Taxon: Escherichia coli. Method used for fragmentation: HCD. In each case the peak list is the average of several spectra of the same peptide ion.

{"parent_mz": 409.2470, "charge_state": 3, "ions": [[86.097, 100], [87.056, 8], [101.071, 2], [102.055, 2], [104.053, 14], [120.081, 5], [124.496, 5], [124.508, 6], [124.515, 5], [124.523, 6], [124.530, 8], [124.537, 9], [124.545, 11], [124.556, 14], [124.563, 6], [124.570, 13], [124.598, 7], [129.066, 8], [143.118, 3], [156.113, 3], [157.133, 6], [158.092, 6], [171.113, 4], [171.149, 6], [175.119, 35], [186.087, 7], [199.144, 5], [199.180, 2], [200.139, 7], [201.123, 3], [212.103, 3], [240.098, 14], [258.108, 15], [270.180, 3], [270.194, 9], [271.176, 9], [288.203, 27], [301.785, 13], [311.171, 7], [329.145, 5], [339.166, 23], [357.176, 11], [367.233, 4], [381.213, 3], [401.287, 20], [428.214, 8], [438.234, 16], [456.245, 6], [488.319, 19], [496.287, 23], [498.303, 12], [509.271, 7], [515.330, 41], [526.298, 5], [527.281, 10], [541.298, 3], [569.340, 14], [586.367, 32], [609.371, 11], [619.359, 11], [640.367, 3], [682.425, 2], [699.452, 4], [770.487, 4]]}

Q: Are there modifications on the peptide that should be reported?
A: No, none.

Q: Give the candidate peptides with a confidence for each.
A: EQVVALANLLR
Confidence: 0.99

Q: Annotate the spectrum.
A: y1 175.12, y2 288.20, y3 401.29, y4 515.33, y5 586.37, y6 699.45, y7 770.49, b2 258.11, b3 357.18, b4 456.25, b5 527.28, b6 640.37, y1-NH3 158.09, y2-H2O 270.19, y2-NH3 271.18, y4-NH3 498.30, y5-NH3 569.34, y6-NH3 682.43, b2-H2O 240.10, b3-H2O 339.17, b4-H2O 438.23, b5-H2O 509.27, a1 102.06, int. VA-CO 143.12, int. VA 171.11, int. VV-CO 171.15, int. AN 186.09, int. VV 199.14, int. VVA 270.18, immonium L/I 86.10, immonium N 87.06, immonium Q 101.07

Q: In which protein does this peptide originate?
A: Enterobactin synthase component F (entF, P11454), residues 488 to 498.